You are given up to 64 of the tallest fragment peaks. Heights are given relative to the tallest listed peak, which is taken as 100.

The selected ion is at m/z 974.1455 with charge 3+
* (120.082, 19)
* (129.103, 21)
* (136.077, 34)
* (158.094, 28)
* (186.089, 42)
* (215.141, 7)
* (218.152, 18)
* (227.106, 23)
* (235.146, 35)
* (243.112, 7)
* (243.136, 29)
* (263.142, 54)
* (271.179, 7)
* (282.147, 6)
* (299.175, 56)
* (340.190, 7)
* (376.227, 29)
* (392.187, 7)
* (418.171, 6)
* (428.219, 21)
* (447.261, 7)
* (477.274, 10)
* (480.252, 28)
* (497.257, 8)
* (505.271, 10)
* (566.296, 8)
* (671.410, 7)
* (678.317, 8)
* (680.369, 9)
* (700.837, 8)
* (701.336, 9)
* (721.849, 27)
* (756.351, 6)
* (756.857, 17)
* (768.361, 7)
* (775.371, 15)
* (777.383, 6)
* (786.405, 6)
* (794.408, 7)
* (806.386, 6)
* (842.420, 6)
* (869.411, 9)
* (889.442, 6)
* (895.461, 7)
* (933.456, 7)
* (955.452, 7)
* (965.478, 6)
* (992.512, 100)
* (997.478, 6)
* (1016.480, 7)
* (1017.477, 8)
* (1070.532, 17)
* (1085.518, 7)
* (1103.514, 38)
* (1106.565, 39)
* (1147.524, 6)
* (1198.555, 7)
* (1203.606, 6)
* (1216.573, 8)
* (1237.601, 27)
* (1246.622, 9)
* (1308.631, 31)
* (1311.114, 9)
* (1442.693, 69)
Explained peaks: imm. F (120.082), y1-H2O (129.103), y2 (218.152), int. AAK (271.179), int. QVA (299.175), y4 (480.252), y6 (680.369), y7-NH3 (777.383), y7 (794.408), y16^2 (889.442), y8 (895.461), y9 (992.512), y10 (1106.565), y11 (1237.601), y12 (1308.631)
Candidates:
1. TDTERLIGDAAKNQVAMNPTNTVFDAK 90%
Mods: none
Precursor error: -8.5 ppm
From protein: Heat shock cognate 71 kDa protein (HSPA8, P11142)
Location: 45-71
Taxon: Homo sapiens
Neutral mass: 2919.415 Da

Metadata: Organism: Homo sapiens. Fragmentation mode: HCD.